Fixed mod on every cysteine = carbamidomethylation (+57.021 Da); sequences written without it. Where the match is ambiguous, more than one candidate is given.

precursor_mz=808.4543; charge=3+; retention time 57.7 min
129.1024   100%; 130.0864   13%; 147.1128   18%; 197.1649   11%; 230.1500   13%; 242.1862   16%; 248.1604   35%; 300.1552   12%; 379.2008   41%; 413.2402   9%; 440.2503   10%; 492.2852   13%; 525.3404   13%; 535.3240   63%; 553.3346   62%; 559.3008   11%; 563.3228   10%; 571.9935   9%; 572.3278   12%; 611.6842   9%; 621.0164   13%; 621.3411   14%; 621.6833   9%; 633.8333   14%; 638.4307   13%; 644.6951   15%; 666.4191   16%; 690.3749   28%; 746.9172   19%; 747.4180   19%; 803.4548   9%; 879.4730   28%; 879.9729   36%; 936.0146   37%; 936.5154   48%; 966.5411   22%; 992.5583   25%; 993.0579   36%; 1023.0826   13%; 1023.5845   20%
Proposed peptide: (pyro)-QSLKLLGELILDRHNFAIMTK
Est. probability: 0.90
Alternatives: nothing close
Chemical formula: C110H183N29O30S; Precursor error: +0.2 ppm; Matched intensity: 79%; Backbone bonds with an ion: 9 of 20; Protein's organism: Homo sapiens
Assigned peaks:
ion	m/z
y1-H2O	129.1024
y1-NH3	130.0864
y1	147.1128
y2-H2O	230.1500
int(LK)	242.1862
y2	248.1604
int(LGE)	300.1552
y3	379.2008
int(LLGE)	413.2402
b4	440.2503
y4	492.2852
a5	525.3404
b5-H2O	535.3240
b5	553.3346
y9++	559.3008
y5	563.3228
b6	666.4191
y15++	879.4730
y15++ 13C	879.9729
y16++	936.0146
y16++ 13C	936.5154
b17++	966.5411
y17++	992.5583
y17++ 13C	993.0579
b18++	1023.0826
b18++ 13C	1023.5845

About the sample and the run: The sample was sourced from Homo sapiens. The proteins had been digested by trypsin. Peptides were fragmented with HCD.